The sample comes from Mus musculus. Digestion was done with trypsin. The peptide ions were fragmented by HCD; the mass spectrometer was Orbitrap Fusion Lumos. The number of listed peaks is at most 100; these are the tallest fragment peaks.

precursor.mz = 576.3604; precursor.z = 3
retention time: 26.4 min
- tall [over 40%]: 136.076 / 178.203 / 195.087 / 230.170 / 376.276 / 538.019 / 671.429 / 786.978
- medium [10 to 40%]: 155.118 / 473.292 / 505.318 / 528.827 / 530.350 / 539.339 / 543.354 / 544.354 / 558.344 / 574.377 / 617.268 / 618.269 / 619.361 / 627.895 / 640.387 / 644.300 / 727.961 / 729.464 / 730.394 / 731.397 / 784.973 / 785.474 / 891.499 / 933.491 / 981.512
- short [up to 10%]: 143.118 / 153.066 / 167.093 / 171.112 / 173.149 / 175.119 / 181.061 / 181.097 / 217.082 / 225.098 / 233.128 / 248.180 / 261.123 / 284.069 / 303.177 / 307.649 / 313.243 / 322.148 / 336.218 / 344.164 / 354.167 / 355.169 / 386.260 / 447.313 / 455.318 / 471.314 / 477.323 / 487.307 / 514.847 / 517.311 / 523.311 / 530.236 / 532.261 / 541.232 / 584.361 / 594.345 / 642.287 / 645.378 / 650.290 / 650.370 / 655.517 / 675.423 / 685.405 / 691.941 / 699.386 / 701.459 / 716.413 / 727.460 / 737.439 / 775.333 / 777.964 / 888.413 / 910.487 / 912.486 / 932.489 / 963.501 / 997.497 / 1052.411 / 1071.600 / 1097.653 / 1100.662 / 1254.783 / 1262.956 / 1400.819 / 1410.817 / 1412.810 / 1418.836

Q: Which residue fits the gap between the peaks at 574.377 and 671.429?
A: Observed 97.052, residue mass 97.053, matched to proline (P).

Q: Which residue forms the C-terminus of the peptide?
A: Residue: lysine (K).

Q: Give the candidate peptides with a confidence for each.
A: DK[TMT6plex]PEK[TMT6plex]PPTK[TMT6plex] (secure, 99%)

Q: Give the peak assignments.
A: 230.17 -> whole tag; 336.22 -> y4^2; 376.28 -> y1; 473.29 -> b2; 477.32 -> y2; 514.85 -> y5^2; 528.83 -> b5^2; 538.02 -> y8^3; 574.38 -> y3; 627.90 -> y7^2; 671.43 -> y4; 699.39 -> b4; 1254.78 -> y7